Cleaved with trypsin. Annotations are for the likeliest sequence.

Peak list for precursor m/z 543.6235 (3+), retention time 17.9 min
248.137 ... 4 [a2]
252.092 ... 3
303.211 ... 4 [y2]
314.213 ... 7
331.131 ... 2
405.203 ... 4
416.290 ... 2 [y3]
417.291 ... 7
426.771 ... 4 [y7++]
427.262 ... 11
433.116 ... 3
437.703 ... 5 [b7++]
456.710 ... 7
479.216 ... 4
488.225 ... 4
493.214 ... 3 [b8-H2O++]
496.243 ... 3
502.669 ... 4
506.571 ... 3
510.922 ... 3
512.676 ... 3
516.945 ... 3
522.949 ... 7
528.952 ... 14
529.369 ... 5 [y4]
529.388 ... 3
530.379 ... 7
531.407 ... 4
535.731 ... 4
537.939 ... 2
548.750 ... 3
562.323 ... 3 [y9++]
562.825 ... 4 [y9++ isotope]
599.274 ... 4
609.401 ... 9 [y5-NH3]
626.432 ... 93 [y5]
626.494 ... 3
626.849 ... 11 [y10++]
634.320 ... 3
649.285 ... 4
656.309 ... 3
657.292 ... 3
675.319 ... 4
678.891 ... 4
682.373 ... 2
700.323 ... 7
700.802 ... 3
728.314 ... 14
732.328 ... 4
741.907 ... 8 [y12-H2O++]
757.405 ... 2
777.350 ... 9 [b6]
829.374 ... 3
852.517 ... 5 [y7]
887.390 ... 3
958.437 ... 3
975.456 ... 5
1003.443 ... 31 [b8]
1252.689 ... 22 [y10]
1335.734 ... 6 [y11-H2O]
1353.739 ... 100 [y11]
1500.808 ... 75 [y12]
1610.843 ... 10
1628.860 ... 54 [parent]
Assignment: (+57.02)-AFTERDPEPIIKR
Match probability: 40%
Runners-up: (+57.02)-AFTERDPEPILKR (40%)
These differ only by I and L, which have the same mass.